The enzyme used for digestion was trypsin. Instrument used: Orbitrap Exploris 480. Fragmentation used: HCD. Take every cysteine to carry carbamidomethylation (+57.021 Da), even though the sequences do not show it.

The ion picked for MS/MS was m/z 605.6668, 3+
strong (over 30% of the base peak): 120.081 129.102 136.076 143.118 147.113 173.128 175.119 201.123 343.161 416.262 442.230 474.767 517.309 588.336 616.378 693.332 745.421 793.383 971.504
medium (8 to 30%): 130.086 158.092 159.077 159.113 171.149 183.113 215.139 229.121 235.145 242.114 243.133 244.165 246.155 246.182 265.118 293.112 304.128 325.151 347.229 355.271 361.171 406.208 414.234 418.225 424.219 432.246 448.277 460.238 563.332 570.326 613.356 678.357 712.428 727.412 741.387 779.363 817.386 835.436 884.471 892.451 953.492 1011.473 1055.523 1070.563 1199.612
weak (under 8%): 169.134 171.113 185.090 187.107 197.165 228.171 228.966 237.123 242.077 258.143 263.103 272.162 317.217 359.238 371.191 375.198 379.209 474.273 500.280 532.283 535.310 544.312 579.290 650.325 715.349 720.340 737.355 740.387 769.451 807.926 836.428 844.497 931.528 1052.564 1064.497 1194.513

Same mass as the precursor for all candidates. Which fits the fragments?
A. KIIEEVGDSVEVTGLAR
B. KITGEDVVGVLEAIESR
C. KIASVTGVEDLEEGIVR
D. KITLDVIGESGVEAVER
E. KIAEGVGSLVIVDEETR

A, i.e. KIIEEVGDSVEVTGLAR. Matching b and y ions: 17 for A, 1 for B, 1 for C, 2 for D and 1 for E.

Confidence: near certain
Fragment assignments: 745.421 (y7) | 517.309 (y5) | 616.378 (y6) | 416.262 (y4) | 175.119 (y1) | 971.504 (b9) | 953.492 (b9-H2O) | 712.428 (b6) | 1199.612 (b11) | 884.471 (b8) | 1070.563 (b10) | 613.356 (b5) | 727.412 (y7-H2O) | 158.092 (y1-NH3) | 246.155 (y2) | 835.436 (y16-NH3++) | 355.271 (b3) | 414.234 (y8-NH3++) | 1052.564 (b10-H2O) | 844.497 (y8) | 769.451 (b7) | 359.238 (y3) | 500.280 (y5-NH3) | 258.143 (int(VTG)) | 931.528 (y9) | 272.162 (int(TGL)) | 169.134 (b3-H2O++)